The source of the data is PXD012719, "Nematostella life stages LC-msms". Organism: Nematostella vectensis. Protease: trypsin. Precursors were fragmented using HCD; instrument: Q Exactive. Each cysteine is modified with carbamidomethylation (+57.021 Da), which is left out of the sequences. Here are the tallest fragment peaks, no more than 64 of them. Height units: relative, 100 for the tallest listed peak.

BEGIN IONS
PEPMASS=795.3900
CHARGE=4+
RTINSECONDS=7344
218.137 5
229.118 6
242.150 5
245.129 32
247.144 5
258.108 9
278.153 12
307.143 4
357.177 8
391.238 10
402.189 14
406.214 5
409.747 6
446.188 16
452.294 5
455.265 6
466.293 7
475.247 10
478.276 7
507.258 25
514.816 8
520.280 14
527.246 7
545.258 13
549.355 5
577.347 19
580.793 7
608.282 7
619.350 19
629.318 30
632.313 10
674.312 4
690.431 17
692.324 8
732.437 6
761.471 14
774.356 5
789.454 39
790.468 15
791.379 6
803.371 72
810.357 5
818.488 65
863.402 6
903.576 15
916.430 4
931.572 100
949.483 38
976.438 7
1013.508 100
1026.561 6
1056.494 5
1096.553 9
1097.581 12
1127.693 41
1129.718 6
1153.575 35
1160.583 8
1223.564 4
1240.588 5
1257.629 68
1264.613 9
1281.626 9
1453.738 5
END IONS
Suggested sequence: unassigned
Precursor neutral mass: 3177.531 Da